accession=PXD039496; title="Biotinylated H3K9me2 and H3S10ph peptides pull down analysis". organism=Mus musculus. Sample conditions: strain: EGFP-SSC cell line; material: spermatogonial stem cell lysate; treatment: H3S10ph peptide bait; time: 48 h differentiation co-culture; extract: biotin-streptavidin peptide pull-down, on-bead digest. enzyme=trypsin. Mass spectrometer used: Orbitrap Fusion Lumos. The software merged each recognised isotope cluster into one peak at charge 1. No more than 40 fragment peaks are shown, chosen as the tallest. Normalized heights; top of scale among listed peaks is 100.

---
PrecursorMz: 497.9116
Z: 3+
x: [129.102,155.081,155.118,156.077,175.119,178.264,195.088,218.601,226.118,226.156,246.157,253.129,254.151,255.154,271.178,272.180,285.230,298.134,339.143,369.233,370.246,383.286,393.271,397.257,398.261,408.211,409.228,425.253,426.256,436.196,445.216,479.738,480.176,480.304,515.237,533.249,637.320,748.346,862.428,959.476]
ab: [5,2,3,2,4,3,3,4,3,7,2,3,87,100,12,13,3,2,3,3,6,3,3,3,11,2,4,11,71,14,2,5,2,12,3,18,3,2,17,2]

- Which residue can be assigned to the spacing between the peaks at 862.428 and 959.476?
  A residue mass of 97.053, that of proline (P), matches the observed gap of 97.048.

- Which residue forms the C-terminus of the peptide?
  That is lysine (K).

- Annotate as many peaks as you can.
  y(4)+ 408.21
y(6)+ 637.32
y(8)+ 862.43
y(9)+ 959.48
b(2)+ 195.09
b(4)+ 339.14
b(5)+ 436.20
b(5)++ 218.60
b(6)+ 533.25
y(1)-H2O+ 129.10
y(7)-NH3+ 748.35
b(6)-H2O+ 515.24

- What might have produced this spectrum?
  GHSGPPPPQTQSSSK - 99%

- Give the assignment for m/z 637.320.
  Peak m/z 637.320 -> y(6)+: the last 6 residues (TQSSSK), charge 1+.

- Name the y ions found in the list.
  y4, y6, y8 and y9.